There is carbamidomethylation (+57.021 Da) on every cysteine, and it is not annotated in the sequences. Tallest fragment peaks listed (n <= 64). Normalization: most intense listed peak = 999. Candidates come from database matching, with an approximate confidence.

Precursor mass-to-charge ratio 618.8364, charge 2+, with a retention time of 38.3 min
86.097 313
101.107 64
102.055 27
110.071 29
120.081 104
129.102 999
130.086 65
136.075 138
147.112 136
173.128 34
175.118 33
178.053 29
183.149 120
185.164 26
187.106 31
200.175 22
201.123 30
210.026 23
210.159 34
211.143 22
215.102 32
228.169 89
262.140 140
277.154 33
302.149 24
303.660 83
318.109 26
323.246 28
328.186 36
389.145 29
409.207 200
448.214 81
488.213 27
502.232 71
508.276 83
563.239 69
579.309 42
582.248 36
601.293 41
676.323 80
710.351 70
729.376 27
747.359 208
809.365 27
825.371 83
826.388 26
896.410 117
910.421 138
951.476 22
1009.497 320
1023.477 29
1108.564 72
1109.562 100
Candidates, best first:
1) KVLADMAVFDK, probability 99%
Modifications: none
Calculated mass: 1235.6584 Da
Backbone bonds with an ion: 10 of 10
Protein: Large ribosomal subunit protein bL20 (rplT, A0A081VDL1)
Neutral mass: 1235.658 Da
Order not shown by the fragments: none
Explained peaks: 86.097 -> immonium L/I | 101.107 -> a1+ | 120.081 -> immonium F | 129.102 -> y1-H2O+ | 130.086 -> y1-NH3+ | 147.112 -> y1+ | 200.175 -> a2+ | 210.159 -> b2-H2O+ | 211.143 -> b2-NH3+ | 228.169 -> b2+ | 262.140 -> y2+ | 302.149 -> internal-MAV | 318.109 -> internal-ADM | 323.246 -> b3-H2O+ | 389.145 -> internal-ADMA | 409.207 -> y3+ | 508.276 -> y4+ | 579.309 -> y5+ | 710.351 -> y6+ | 825.371 -> y7+ | 896.410 -> y8+ | 1009.497 -> y9+ | 1108.564 -> y10+

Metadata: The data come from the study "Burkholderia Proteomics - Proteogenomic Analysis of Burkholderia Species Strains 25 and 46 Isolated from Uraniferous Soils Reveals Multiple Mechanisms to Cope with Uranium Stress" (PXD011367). The sample material stems from Burkholderia sp. H5.7(2011). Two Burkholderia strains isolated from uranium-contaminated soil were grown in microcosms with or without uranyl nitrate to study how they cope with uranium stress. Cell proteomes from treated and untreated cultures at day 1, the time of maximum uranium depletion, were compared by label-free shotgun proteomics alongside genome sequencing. Experimental condition: strain: SRS-46; genome: SAMN08567954; material: cells; treatment: untreated (no uranium); dose: 0 µM uranium; time: 1 day; medium: 4 M medium with 0.04% yeast extract. Proteolytic enzyme: trypsin. MS instrument: Q Exactive.